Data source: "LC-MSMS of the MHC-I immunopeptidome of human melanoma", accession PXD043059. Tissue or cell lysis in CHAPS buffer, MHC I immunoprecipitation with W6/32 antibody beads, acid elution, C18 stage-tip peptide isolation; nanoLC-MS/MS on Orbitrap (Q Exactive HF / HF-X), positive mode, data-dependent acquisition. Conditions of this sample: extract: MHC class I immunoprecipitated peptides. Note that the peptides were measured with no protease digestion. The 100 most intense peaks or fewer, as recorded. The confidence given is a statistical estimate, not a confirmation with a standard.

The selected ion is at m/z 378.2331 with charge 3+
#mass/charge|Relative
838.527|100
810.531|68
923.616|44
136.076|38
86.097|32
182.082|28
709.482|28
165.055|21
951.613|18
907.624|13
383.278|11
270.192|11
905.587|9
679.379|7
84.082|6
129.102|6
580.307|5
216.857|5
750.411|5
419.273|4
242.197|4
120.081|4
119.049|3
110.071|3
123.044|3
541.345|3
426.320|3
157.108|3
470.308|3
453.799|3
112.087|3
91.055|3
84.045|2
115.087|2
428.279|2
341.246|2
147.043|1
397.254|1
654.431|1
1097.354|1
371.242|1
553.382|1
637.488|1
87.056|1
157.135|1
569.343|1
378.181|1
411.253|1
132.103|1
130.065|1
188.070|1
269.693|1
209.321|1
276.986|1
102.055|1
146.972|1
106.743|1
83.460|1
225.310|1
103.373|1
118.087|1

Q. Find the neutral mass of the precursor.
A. The value is 1131.677 Da, the product of (m/z − 1.00728) and 3.

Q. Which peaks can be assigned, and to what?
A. 182.082 -> y1 +Y, 580.307 -> y4 +REI, 679.379 -> y5 +V, 750.411 -> y6 +A, 270.192 -> b2 +RI, 383.278 -> b3 +L, 553.382 -> b5 +AV, 709.482 -> b6 +R, 838.527 -> b7 +E, 951.613 -> b8 +I, 411.253 -> b7-17^2, 242.197 -> a2, 810.531 -> a7, 923.616 -> a8, 84.045 -> Imm-E-18, 86.097 -> Imm-L/I, 102.055 -> Imm-E, 112.087 -> Imm-R-17, 136.076 -> Imm-Y

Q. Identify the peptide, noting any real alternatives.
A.
* RILAVREIY (99%)

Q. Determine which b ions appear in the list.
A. b2, b3, b5, b6, b7 and b8.

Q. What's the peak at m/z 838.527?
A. Peak m/z 838.527 -> b7: the first 7 residues (RILAVRE), charge 1+.

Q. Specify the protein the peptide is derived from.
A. Zinc finger MYM-type protein 3 (ZMYM3, Q14202), residues 1350 to 1358.